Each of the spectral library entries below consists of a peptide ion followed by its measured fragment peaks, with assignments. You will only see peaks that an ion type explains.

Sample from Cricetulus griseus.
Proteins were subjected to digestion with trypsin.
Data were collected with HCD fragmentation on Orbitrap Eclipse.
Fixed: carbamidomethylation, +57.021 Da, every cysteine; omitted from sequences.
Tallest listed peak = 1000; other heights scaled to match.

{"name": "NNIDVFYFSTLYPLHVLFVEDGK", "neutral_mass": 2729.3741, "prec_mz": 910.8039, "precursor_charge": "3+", "peaks": [[204.135, 166, "y2"], [212.066, 305, "b2-NH3"], [229.093, 1000, "b2"], [314.179, 112, "a3"], [319.161, 93, "y3"], [362.170, 151, "int DVF"], [440.178, 185, "b4-NH3"], [445.230, 97, "y8-NH3++"], [448.201, 168, "y4"], [457.205, 209, "b4"], [539.242, 96, "b5-NH3"], [547.270, 114, "y5"], [556.276, 95, "b5"], [906.492, 144, "y8"], [1014.530, 122, "y17++"], [1015.026, 203, "y17++ isotope"], [1088.072, 115, "y18++"], [1253.690, 700, "y11"], [1254.689, 702, "y11 isotope"], [1416.744, 371, "y12"], [1417.753, 449, "y12 isotope"], [1529.816, 114, "y13"]]}
Confidence in the match: strong, 90%